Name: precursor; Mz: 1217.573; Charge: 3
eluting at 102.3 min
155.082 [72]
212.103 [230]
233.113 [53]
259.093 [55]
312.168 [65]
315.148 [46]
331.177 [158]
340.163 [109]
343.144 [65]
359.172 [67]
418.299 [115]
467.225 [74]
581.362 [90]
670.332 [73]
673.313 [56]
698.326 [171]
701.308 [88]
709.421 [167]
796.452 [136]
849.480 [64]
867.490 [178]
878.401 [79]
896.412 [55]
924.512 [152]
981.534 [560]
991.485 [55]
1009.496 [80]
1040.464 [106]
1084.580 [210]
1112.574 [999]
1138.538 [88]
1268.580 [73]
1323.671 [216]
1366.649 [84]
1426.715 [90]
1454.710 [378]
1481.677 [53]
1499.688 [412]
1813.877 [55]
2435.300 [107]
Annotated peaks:
int PG: 155.082
int PGG: 212.103
y2: 233.113
int EE: 259.093
int PGGGA: 340.163
int GGMP: 343.144
int PGGF: 359.172
b1: 418.299
int PPSGGA: 467.225
b2: 581.362
b3: 709.421
b4: 796.452
b5-H2O: 849.480
b5: 867.490
b6: 924.512
b7: 981.534
a8: 1084.580
b8: 1112.574
b11: 1323.671
a12: 1426.715
b12: 1454.710
y16-H2O: 1481.677
y16: 1499.688
Plausible peptides:
1) [TMTpro]-LYQSAGGMPGGMPGGFPGGGAPPSGGASSGPTIEEVD (good, 90%)
Monoisotopic mass: 3649.6990 Da | Matched intensity: 76% | Bond coverage: 12 of 36 | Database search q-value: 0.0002 | Precursor neutral mass: 3649.697 Da

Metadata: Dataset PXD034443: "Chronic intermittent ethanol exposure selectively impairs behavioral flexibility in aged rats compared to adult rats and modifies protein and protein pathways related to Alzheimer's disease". Sample: Rattus norvegicus. Experimental condition: material: hippocampus; time: young adult (8 weeks old at start); tmt mix: ethanol gavage and water gavage rats; fraction: 2. Proteolytic enzyme: trypsin. Instrument used: Q Exactive HF.